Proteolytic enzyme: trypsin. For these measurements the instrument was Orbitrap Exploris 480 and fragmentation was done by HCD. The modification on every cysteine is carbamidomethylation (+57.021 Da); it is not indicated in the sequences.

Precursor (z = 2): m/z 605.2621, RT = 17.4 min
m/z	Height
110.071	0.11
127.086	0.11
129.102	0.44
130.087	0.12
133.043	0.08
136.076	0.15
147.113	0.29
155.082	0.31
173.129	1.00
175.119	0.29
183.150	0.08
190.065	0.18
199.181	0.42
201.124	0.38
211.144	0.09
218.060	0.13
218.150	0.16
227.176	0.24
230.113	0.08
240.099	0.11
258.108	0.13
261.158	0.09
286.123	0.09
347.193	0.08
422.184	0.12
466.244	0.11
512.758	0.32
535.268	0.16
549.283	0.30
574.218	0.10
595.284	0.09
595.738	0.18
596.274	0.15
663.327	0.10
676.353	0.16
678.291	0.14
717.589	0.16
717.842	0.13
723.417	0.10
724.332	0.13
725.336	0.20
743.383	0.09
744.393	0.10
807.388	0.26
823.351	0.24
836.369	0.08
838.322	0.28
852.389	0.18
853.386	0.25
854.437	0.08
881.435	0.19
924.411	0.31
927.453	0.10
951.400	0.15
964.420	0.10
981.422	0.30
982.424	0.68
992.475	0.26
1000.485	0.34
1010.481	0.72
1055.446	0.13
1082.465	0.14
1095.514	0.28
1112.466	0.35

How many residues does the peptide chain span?
It has 10 residues.

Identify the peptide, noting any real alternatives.
PGMTCQLSCR
Certainty: 0.99

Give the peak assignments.
a(2) 127.09
imm. C(cam) 133.04
b(2) 155.08
y(1) 175.12
b(3) 286.12
y(3) 422.18
y(4) 535.27
y(5) 663.33
y(6) 823.35
y(7) 924.41
y(8) 1055.45
y(9) 1112.47

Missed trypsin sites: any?
No, none.

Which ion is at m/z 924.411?
The identity of the m/z 924.411 peak is y(7): the last 7 residues (TCQLSCR), charge 1+.

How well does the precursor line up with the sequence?
Theoretical m/z 605.2623; mass error -0.3 ppm.

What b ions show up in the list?
b2 and b3.